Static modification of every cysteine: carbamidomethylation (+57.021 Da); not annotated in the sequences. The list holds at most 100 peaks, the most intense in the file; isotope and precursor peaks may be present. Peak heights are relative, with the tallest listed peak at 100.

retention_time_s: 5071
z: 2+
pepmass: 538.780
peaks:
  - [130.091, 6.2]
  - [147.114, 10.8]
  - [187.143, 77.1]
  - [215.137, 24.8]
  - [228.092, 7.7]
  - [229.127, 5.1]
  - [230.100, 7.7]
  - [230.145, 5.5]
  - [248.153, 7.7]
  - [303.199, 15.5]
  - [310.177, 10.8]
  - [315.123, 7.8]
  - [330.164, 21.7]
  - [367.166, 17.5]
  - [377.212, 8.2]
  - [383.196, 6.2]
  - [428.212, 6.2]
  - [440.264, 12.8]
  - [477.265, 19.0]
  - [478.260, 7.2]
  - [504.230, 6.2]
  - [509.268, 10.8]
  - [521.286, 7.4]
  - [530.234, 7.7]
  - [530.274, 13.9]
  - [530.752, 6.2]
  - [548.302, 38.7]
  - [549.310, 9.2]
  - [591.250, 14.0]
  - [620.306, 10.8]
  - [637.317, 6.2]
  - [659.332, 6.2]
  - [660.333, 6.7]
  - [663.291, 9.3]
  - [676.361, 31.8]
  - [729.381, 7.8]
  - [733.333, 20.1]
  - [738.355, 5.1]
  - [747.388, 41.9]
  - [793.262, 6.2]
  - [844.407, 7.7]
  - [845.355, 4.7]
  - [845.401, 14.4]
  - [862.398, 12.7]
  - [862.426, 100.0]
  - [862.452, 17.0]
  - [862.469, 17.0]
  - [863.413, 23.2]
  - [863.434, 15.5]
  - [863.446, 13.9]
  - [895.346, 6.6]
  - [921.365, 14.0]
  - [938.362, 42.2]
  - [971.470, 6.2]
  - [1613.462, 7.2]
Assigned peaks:
147.114 → y1
477.265 → y4
548.302 → y5
676.361 → y6
747.388 → y7
862.426 → y8
215.137 → b2
330.164 → b3
230.145 → y2-H2O
659.332 → y6-NH3
729.381 → y7-H2O
844.407 → y8-H2O
845.401 → y8-NH3
383.196 → b4-H2O
187.143 → a2
530.274 → precursor-NH3^2
428.212 → internal-LDAQ
549.310 → y5 iso1
Leading candidate: TLDAQATQTK
Estimated probability: 60%
Competing matches: TLDAQTAQTK, 40%

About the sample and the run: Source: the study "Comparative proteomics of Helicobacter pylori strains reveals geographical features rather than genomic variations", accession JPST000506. Conditions of this sample: organism: Helicobacter pylori. The peptides come from proteins digested with trypsin.